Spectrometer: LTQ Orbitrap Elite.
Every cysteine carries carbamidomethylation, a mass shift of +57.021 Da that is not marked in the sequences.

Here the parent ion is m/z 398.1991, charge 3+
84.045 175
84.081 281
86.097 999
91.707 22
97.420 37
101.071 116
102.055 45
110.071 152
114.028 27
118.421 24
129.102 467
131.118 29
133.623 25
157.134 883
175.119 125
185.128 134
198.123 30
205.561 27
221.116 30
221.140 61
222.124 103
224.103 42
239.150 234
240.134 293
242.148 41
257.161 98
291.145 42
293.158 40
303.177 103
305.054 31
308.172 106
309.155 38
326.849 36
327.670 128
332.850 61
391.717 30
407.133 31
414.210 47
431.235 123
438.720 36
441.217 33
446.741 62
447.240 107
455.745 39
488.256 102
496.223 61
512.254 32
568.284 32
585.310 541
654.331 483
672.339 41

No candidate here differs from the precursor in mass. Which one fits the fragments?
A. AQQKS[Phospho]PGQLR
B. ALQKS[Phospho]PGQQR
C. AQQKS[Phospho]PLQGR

Choose B, ALQKS[Phospho]PGQQR. The b and y ions that match come to 1 for A, 7 for B and 1 for C.

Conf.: 99%
Ion assignments: 175.119 [y_1], 303.177 [y_2], 431.235 [y_3], 488.256 [y_4], 585.310 [y_5], 293.158 [y_5^2], 185.128 [b_2], 414.210 [y_3-NH3], 568.284 [y_5-NH3], 654.331 [y_6-H3PO4], 327.670 [y_6-H3PO4^2], 391.717 [y_7-H3PO4^2], 455.745 [y_8-H3PO4^2], 496.223 [y_8-NH3^2], 157.134 [a_2], 242.148 [int LQ], 257.161 [int QK], 84.045 [imm. Q-NH3], 84.081 [imm. K-NH3], 86.097 [imm. L/I], 101.071 [imm. Q]